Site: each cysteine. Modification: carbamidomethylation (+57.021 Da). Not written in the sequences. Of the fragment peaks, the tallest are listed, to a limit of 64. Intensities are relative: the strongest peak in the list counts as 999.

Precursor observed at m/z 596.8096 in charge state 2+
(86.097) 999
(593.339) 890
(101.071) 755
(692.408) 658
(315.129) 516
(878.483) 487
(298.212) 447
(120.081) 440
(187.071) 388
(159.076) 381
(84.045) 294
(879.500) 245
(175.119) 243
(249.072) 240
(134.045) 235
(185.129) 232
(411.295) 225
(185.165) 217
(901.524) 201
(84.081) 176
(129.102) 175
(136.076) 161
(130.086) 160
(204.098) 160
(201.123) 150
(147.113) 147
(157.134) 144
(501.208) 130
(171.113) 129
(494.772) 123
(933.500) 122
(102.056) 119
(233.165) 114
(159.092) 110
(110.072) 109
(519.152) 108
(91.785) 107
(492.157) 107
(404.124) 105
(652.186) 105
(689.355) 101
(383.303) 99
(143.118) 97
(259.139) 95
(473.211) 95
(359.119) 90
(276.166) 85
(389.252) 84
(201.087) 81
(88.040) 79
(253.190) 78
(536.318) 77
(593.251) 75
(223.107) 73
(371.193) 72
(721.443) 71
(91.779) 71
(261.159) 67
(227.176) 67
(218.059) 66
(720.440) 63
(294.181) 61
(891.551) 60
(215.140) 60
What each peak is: y1 +R at 175.12, y2 +T at 276.17, y3 +I at 389.25, y4 +F at 536.32, y5 +G at 593.34, y6 +V at 692.41, y7 +W at 878.48, b2 +DA at 187.07, b3 +Q at 315.13, b4 +W at 501.21, y2-NH3 at 259.14, y8-H2O²⁺ at 494.77, a1 at 88.04, a2 at 159.08, a4 at 473.21, IT internal at 215.14, FI-CO internal at 233.17, FI internal at 261.16, Imm-Q-NH3 at 84.05, Imm-L/I at 86.10, Imm-Q at 101.07, Imm-F at 120.08, Imm-W at 159.09
Likeliest peptide: DAQWVGFITR
Conf.: very strong, 99%
PTMs: none; Calculated monoisotopic mass: 1191.6037 Da; Matched intensity: 56%; Bond coverage: 8 of 9; Protein match: Acid ceramidase (Asah1, Q9WV54); Protein positions: 244-253; Organism: Mus musculus; Precursor neutral mass: 1191.605 Da; Order taken from the database: D1-A2

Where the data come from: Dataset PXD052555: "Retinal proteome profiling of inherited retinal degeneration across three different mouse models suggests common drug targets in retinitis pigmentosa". The biological source of the sample is Mus musculus. Sample details: material: retina; genotype: Pde6b rd10 homozygous; health: retinitis pigmentosa model; time: postnatal day 38; setting: dark rearing to postnatal day 28, then cyclic light rearing for 9 days; sex: male. The enzyme used for digestion was trypsin. The measurements used Q Exactive as the mass spectrometer and HCD for fragmentation.